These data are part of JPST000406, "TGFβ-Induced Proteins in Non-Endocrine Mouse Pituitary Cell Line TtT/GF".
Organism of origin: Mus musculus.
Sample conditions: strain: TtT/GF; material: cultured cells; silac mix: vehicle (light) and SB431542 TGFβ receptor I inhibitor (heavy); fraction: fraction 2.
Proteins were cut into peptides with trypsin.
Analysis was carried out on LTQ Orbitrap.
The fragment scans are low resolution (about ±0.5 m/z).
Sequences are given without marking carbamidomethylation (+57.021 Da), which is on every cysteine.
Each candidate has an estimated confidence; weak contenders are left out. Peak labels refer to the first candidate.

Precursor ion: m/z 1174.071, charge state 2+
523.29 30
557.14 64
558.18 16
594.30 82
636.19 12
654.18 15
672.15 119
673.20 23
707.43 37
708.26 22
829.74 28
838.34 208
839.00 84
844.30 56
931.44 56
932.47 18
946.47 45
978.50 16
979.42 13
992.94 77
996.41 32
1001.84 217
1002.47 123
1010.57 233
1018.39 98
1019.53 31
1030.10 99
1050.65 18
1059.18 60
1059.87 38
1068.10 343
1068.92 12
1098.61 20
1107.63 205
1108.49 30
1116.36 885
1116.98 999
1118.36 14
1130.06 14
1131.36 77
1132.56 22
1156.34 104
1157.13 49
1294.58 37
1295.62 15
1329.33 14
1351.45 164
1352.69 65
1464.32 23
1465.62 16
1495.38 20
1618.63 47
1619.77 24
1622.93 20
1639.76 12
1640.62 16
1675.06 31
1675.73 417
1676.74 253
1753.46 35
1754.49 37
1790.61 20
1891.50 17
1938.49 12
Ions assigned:
| m/z | ion |
|---|---|
| 523.29 | y4 |
| 557.14 | b5 |
| 558.18 | b5 isotope |
| 594.30 | y5 |
| 672.15 | b6 |
| 673.20 | b6 isotope |
| 707.43 | y6 |
| 708.26 | y6 isotope |
| 838.34 | y16 2+ |
| 844.30 | y7 |
| 931.44 | y8 |
| 932.47 | y8 isotope |
| 946.47 | y18 2+ |
| 996.41 | b10 |
| 1001.84 | y19-H2O 2+ or y19-NH3 2+ |
| 1010.57 | y19 2+ |
| 1018.39 | y9 |
| 1019.53 | y9 isotope |
| 1068.10 | y20 2+ |
| 1107.63 | y21-H2O 2+ |
| 1116.98 | y21 2+ |
| 1131.36 | y10 |
| 1132.56 | y10 isotope |
| 1294.58 | y11 |
| 1295.62 | y11 isotope |
| 1351.45 | y12 |
| 1618.63 | y15 |
| 1619.77 | y15 isotope |
| 1640.62 | b16 |
| 1675.73 | y16 |
| 1676.74 | y16 isotope |
Suggested sequence: DPDQTDGPGLGYLSSHIANVER(+6.02)
Match confidence: confident, 99%
Next best: none in contention
Modified residues: a heavy SILAC label on R22; Theoretical neutral mass: 2346.1183 Da; Share of listed intensity explained: 66%; Backbone bonds with an ion: 16 of 21; Taxon: Mus musculus; Residues whose order the peaks leave open: P8-L10, N19-R22